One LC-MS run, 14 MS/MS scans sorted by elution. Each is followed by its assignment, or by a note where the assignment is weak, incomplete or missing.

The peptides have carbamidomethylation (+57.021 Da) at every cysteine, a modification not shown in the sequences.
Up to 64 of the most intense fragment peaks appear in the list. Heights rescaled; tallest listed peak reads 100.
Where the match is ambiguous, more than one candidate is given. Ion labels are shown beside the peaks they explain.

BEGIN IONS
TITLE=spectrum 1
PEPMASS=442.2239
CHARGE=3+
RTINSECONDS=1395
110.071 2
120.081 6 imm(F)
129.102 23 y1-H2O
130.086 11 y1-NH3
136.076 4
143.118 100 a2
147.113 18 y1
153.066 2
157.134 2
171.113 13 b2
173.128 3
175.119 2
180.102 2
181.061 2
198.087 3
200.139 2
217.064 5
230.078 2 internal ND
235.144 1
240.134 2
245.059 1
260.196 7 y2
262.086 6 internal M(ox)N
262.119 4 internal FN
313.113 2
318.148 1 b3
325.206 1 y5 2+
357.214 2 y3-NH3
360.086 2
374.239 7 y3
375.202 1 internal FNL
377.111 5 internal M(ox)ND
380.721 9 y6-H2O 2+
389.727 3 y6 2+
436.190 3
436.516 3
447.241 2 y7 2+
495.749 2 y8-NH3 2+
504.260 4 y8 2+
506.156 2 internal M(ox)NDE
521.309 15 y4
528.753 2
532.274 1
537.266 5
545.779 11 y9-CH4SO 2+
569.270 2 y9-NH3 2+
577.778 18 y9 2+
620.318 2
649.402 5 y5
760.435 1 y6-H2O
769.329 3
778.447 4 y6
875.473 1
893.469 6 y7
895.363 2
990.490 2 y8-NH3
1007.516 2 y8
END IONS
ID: GIM(ox)NDEKFNLK - near certain
Mass error: +0.4 ppm; Organism: Homo sapiens; Neutral mass: 1323.650 Da

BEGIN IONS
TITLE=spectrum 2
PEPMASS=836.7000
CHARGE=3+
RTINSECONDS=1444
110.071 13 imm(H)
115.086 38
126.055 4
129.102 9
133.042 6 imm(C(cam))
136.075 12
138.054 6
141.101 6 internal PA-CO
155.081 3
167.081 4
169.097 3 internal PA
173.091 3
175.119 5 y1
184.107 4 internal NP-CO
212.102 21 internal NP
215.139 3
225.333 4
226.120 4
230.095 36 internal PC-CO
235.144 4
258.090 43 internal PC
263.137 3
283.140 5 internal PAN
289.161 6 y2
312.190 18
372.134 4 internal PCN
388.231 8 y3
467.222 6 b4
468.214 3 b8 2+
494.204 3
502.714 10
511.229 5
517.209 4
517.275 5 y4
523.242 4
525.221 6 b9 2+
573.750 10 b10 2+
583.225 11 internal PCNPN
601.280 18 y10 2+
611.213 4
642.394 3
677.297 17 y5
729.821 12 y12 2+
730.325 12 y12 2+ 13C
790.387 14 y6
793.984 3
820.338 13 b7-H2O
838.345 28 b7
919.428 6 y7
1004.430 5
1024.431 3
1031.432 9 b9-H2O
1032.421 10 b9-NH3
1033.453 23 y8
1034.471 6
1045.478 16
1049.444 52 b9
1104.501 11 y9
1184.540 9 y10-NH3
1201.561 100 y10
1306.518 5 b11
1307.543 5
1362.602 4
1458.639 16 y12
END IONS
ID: EVTHPCNPNPCPANELCEVNR selected as M+1 - very likely
Organism: Homo sapiens; Neutral mass: 2507.078 Da (M+1 peak)

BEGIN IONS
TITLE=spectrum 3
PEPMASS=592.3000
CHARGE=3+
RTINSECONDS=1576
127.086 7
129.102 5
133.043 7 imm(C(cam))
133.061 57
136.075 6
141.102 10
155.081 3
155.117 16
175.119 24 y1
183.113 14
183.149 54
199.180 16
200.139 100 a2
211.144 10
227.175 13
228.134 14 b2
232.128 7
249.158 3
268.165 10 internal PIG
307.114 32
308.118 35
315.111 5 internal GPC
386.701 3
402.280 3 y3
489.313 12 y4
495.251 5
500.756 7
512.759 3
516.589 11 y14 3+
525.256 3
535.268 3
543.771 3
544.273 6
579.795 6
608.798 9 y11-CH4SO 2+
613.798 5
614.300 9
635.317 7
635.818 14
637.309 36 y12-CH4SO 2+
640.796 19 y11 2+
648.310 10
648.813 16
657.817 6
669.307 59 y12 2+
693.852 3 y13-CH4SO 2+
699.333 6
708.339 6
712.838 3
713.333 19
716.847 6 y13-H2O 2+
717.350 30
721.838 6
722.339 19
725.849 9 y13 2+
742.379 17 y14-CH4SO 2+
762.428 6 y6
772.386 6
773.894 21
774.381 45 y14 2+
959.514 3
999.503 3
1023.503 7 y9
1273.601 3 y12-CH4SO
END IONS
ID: NIPIGPCGGM(ox)CLSVKR - near certain
Mass error: +5.3 ppm; Organism: Homo sapiens; Neutral mass: 1773.878 Da

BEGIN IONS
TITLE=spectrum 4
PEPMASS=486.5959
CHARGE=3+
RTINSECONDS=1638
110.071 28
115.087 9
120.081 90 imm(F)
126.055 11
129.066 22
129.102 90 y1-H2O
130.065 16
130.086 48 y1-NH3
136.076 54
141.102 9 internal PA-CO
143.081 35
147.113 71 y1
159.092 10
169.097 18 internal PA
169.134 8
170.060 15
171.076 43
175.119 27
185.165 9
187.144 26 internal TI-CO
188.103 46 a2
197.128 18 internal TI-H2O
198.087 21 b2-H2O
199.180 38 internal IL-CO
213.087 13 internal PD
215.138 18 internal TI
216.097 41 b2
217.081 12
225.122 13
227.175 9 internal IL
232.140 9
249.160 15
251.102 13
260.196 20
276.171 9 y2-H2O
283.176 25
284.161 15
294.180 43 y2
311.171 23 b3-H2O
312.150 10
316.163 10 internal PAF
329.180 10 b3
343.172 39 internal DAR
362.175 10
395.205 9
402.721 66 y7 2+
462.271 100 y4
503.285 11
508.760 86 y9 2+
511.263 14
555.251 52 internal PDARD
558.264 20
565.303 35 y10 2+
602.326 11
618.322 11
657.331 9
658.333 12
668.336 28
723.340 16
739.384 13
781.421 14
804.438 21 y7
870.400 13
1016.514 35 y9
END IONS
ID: NTILPDARDPAFK - near certain
Mass error: -1.1 ppm; Organism: Homo sapiens; Neutral mass: 1456.766 Da

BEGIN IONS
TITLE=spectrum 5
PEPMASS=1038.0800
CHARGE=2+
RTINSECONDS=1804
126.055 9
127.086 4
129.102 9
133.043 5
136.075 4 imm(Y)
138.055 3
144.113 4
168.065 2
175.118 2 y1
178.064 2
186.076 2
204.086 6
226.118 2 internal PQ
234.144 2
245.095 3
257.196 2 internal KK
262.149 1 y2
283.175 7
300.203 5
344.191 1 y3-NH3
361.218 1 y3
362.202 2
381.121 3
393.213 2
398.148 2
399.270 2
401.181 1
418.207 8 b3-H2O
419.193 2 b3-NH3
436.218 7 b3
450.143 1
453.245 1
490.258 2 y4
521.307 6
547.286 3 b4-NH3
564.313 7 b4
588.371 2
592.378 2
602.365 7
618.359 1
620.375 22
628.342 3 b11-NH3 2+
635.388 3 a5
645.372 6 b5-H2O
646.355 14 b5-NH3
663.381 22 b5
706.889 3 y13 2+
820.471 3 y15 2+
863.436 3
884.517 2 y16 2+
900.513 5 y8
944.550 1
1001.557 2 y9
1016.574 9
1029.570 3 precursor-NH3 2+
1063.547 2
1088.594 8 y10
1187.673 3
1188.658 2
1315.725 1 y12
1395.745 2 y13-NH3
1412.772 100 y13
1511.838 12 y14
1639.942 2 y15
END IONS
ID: (carb)-YTKKVPQVSTPTLVEVSR - near certain
Mass error: +1.5 ppm; Organism: Homo sapiens; Neutral mass: 2074.145 Da

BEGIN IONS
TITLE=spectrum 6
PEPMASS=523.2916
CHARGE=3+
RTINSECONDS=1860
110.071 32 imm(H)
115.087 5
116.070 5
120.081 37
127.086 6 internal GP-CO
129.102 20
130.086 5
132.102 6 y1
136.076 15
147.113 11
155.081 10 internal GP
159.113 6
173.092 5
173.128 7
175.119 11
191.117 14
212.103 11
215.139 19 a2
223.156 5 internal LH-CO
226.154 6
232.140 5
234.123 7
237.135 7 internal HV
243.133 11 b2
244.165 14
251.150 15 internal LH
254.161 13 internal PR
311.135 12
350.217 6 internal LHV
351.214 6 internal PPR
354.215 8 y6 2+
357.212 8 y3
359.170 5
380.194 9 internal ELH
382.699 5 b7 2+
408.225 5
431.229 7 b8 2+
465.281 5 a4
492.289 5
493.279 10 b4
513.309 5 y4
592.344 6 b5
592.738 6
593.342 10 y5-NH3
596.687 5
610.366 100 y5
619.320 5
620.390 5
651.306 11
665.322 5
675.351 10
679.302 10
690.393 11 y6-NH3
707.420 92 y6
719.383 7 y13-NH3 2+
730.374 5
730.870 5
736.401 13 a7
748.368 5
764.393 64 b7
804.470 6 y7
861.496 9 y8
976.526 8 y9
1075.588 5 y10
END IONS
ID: LELHVDGPPPRPQL - near certain
Mass error: +0.7 ppm; Organism: Homo sapiens; Neutral mass: 1566.853 Da

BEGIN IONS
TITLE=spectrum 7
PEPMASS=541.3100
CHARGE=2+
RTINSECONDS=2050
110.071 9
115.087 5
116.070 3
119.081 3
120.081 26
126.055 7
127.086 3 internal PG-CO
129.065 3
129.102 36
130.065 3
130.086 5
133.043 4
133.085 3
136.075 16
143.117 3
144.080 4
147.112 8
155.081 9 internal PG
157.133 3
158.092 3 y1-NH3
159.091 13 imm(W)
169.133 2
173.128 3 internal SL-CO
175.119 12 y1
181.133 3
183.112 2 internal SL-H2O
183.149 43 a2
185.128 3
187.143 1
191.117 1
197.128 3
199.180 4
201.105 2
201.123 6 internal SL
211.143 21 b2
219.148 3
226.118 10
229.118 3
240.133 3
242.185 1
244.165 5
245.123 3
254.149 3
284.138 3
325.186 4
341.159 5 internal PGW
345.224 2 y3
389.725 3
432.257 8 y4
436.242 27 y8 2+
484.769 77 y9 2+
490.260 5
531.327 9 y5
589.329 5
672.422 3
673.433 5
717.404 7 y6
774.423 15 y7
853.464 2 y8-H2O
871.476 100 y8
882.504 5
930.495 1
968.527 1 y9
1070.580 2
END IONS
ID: LPPGWVSLGR - near certain
Mass error: -2.4 ppm; Organism: Homo sapiens; Neutral mass: 1080.605 Da

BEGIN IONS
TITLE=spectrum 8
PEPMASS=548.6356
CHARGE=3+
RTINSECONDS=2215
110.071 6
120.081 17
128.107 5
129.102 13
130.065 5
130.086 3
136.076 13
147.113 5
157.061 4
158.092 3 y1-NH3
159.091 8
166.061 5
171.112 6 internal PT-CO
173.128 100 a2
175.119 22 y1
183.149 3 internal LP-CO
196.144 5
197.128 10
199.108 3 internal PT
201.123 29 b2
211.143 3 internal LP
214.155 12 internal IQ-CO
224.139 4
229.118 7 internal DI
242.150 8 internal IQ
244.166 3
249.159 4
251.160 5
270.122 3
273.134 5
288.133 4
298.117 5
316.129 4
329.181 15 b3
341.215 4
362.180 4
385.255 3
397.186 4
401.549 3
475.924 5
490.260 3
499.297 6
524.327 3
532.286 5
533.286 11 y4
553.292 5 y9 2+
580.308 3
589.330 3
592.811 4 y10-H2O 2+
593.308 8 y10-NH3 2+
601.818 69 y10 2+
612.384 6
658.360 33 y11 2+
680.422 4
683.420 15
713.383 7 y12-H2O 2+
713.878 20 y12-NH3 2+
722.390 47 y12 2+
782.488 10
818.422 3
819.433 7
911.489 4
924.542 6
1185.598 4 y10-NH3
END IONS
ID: SIQLPTTVRDIMNR - very likely
Mass error: +1.5 ppm; Organism: Homo sapiens; Neutral mass: 1642.885 Da

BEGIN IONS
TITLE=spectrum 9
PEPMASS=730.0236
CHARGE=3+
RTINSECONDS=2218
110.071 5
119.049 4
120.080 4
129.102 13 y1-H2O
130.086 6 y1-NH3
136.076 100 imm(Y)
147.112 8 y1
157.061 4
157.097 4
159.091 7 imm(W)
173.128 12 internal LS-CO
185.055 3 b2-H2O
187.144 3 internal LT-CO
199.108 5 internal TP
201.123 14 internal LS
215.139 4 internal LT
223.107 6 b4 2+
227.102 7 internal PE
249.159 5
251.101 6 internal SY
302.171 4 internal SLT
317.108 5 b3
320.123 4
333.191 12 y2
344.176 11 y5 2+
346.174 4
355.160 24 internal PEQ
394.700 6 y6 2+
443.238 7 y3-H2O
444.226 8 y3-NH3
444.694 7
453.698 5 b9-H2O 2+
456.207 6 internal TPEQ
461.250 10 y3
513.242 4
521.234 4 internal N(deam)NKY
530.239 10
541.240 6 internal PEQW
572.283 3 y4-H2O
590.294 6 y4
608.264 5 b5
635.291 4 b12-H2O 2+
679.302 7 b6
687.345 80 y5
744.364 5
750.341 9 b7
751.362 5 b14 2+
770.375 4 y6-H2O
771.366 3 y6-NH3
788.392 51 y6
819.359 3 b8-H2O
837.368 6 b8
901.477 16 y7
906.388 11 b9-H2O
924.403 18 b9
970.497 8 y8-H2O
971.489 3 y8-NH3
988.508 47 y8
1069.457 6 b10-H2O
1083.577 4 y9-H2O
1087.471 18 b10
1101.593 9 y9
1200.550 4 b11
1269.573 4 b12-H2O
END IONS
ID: SN(deam)NKYAASSYLSLTPEQWK - toss-up / SNN(deam)KYAASSYLSLTPEQWK - toss-up
Neutral mass: 2187.049 Da

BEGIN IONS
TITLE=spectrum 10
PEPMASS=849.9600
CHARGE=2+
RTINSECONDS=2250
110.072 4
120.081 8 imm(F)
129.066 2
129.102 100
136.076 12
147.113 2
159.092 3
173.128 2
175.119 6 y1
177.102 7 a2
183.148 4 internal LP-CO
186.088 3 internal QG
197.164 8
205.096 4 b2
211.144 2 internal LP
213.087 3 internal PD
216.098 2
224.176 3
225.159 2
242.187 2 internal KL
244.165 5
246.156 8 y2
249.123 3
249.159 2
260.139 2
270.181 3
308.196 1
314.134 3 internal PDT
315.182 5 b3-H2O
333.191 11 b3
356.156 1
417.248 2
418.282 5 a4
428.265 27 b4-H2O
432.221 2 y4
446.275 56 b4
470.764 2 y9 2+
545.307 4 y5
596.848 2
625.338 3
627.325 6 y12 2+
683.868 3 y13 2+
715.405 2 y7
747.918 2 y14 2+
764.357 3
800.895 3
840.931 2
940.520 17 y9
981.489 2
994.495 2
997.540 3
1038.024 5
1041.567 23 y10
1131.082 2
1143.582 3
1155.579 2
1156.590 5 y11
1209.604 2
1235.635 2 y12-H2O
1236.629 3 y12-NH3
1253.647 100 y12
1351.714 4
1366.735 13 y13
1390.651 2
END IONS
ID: GFKLPDTPQGLLGEAR - near certain
Mass error: -2.7 ppm; Organism: Homo sapiens; Neutral mass: 1697.905 Da

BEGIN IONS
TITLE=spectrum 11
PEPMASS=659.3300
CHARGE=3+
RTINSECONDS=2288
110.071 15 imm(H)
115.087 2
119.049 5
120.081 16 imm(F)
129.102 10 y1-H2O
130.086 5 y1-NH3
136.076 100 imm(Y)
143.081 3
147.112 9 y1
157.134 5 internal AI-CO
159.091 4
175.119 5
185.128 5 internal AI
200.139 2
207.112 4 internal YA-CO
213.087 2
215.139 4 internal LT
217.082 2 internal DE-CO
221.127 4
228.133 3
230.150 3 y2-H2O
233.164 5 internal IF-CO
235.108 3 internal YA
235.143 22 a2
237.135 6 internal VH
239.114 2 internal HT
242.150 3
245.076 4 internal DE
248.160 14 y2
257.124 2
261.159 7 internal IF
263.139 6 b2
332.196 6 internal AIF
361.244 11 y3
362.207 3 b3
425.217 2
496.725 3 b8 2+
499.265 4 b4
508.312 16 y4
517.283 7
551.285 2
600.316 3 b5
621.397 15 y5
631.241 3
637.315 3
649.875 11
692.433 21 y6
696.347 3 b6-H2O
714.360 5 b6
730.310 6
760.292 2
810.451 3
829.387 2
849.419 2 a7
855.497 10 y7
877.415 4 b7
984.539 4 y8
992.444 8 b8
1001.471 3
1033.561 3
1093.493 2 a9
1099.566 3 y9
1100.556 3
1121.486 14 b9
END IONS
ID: YVVHTNYDEYAIFLTK - near certain
Mass error: -2.3 ppm; Organism: Homo sapiens; Neutral mass: 1974.968 Da

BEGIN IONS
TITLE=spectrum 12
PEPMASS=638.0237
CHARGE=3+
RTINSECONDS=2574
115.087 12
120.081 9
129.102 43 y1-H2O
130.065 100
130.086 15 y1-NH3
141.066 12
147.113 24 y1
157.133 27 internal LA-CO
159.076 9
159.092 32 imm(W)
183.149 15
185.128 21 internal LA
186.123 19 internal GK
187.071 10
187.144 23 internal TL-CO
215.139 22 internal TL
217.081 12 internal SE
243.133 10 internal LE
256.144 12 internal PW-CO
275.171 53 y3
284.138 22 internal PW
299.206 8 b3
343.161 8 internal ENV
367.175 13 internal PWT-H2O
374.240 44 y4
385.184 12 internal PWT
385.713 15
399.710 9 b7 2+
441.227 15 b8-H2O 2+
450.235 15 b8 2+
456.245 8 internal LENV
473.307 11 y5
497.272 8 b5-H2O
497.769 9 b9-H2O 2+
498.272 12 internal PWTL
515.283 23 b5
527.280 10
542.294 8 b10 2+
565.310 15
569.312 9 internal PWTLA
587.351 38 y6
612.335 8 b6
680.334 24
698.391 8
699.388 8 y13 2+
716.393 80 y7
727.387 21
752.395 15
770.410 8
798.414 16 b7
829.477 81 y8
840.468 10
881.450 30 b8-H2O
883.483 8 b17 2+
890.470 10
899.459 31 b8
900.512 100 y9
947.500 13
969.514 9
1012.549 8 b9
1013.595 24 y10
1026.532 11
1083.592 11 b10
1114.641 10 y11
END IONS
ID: LGKSEPWTLALENVVGAK - near certain
Mass error: +1.4 ppm; Organism: Homo sapiens; Neutral mass: 1911.049 Da

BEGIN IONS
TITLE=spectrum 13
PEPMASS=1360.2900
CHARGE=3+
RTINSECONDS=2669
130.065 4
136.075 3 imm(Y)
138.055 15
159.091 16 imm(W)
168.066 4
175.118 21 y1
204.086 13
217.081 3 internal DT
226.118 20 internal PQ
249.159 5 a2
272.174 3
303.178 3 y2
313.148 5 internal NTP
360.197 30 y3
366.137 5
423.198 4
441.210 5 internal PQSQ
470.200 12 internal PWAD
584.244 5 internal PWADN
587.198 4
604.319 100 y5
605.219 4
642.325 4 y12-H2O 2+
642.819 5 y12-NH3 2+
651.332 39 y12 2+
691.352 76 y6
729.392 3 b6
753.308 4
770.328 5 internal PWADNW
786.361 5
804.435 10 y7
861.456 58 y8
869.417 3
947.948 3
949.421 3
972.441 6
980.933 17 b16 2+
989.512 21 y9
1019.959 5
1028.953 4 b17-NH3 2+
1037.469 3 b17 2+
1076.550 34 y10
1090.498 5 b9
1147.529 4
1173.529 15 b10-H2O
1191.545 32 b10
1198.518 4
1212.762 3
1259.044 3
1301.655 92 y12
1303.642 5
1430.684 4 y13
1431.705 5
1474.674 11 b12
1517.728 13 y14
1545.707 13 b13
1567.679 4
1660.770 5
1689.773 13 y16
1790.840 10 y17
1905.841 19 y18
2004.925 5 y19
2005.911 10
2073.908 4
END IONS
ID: YLTLTHSCNTPWADNWLVDTGDSEPQSQGLSPFGQR selected as M+1 - very likely / YLTLTHSCNTPWADN(deam)WLVDTGDSEPQSQGLSPFGQR - long shot
Organism: Homo sapiens; Neutral mass: 4077.848 Da (M+1 peak)

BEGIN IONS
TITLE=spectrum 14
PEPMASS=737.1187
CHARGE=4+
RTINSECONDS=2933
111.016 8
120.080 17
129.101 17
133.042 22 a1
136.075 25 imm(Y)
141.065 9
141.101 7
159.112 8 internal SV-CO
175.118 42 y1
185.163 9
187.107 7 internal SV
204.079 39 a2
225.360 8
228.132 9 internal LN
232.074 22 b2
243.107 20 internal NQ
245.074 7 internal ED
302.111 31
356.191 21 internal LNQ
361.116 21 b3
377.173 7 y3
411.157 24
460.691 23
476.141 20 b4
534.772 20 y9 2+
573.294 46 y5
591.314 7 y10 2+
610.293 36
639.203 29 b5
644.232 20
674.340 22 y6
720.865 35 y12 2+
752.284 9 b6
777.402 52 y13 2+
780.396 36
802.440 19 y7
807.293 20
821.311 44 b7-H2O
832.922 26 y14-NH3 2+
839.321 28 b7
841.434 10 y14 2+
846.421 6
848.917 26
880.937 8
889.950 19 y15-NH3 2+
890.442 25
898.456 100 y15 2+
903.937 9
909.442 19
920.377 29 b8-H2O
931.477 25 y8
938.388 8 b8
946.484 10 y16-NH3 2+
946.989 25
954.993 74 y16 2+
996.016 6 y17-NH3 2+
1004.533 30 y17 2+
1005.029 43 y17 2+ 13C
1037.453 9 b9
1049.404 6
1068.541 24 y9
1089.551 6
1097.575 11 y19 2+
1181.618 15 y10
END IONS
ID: CAEDYLSVVLNQLCVLHEKTPVSDR - near certain
Mass error: +1.2 ppm; Organism: Homo sapiens; Neutral mass: 2944.446 Da

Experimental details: The sample was prepared from Homo sapiens. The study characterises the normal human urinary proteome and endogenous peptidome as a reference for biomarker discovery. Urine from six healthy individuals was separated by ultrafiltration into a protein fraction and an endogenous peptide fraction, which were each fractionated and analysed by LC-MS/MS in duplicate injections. Recorded for this sample: material: urine; clinical group: healthy; extract: protein fraction (ultrafiltration retentate, digested); fraction: fraction 6; method: LC-MS/MS, Q Exactive. Fragmentation: HCD.